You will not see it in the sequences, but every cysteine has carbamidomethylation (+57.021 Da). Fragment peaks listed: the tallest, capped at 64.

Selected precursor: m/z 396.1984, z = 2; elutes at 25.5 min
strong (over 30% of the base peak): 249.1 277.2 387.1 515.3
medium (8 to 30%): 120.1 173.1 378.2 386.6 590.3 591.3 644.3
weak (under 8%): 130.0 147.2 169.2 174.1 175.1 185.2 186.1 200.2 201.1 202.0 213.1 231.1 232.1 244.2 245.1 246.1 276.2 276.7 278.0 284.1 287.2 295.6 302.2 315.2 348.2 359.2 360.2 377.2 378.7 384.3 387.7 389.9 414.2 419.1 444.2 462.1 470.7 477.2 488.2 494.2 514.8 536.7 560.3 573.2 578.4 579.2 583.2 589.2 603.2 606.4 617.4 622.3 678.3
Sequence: FEAEAPK [99%]
Modified residues: none | Formula: C36H54N8O12 | Calculated monoisotopic mass: 790.3861 Da | Intensity explained: 55% | Cleavages seen: 5 of 6 | Organism: Prymnesium parvum | Precursor neutral mass: 790.382 Da | Order not fixed by the main ion series: P6-K7
Peaks accounted for:
  244.2 y2
  249.1 a2
  277.2 b2
  315.2 y3
  348.2 b3
  387.1 precursor-H2O^2+
  444.2 y4
  477.2 b4
  515.3 y5
  644.3 y6

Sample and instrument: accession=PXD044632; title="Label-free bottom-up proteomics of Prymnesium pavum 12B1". organism=Prymnesium parvum. Sample conditions: strain: 12B1; material: lyophilized cell pellet; extract: tryptic peptides (urea/SDS lysate). The enzyme used for digestion was trypsin. Note that the data were acquired on Orbitrap Fusion with CID fragmentation. The fragment scans are low resolution (about ±0.5 m/z).